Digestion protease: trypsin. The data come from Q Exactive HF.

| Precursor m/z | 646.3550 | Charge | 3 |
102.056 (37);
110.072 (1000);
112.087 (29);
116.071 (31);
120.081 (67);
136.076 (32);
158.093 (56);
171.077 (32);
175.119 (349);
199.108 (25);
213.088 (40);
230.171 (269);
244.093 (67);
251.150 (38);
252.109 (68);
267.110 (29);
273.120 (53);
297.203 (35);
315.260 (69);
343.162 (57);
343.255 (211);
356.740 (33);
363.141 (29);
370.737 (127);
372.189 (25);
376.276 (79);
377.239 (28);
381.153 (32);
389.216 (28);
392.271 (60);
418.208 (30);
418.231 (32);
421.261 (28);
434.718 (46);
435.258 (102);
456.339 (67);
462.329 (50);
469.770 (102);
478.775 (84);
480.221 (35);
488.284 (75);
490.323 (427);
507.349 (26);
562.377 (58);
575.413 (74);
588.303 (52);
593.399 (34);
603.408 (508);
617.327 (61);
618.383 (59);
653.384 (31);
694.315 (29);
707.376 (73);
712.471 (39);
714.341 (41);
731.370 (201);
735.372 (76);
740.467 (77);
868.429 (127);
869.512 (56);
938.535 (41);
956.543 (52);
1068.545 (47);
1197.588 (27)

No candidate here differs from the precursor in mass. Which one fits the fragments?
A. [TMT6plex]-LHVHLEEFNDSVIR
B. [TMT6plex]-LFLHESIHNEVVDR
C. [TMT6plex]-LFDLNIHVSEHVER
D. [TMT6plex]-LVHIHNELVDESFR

Choice B, [TMT6plex]-LFLHESIHNEVVDR. b and y ions matched in the spectrum: 2 for A, 18 for B, 3 for C and 2 for D.

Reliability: very strong, 99%
Assigned peaks: 102.056 E immonium | 110.072 H immonium | 112.087 R-NH3 immonium | 120.081 F immonium | 158.093 y1-NH3 | 175.119 y1 | 230.171 cleaved tag | 244.093 int NE | 251.150 int LH | 252.109 int HN | 267.110 int HE | 273.120 y2-NH3 | 315.260 a1 | 343.162 int NEV | 343.255 b1 | 363.141 int HNE-H2O | 370.737 b4++ | 372.189 y3-NH3 | 381.153 int HNE | 389.216 y3 | 434.718 y7++ | 435.258 b5++ | 462.329 a2 | 469.770 b6-H2O++ | 478.775 b6++ | 480.221 int HNEV | 488.284 y4 | 490.323 b2 | 575.413 a3 | 603.408 b3 | 617.327 y5 | 712.471 a4 | 714.341 y6-NH3 | 731.370 y6 | 740.467 b4 | 868.429 y7 | 869.512 b5 | 938.535 b6-H2O | 956.543 b6 | 1068.545 y9 | 1197.588 y10